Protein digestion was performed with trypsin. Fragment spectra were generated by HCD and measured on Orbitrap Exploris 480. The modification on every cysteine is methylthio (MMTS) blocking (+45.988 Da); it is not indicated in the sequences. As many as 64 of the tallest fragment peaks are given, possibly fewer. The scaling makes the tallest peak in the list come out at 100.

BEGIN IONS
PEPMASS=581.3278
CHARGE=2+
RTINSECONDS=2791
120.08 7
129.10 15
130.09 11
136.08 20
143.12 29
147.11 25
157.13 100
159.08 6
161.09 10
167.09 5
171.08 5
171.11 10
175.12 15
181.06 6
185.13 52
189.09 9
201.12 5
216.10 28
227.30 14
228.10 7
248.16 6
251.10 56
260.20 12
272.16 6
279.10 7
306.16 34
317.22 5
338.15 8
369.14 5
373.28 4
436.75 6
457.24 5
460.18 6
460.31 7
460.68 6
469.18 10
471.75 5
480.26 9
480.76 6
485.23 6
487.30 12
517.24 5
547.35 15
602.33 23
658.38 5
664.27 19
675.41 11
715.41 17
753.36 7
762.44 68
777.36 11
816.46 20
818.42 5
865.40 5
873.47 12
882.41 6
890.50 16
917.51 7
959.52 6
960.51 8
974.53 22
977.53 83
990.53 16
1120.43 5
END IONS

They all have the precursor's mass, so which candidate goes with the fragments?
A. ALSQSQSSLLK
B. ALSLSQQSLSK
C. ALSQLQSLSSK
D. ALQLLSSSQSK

A

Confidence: confident
Identified fragments: 147.11 -> y1 | 260.20 -> y2 | 373.28 -> y3 | 460.31 -> y4 | 547.35 -> y5 | 675.41 -> y6 | 762.44 -> y7 | 890.50 -> y8 | 977.53 -> y9 | 185.13 -> b2 | 272.16 -> b3 | 129.10 -> y1-H2O | 130.09 -> y1-NH3 | 658.38 -> y6-NH3 | 873.47 -> y8-NH3 | 436.75 -> y8-H2O 2+ | 959.52 -> y9-H2O | 960.51 -> y9-NH3 | 480.26 -> y9-H2O 2+ | 480.76 -> y9-NH3 2+ | 157.13 -> a2 | 201.12 -> internal LS | 216.10 -> internal SQ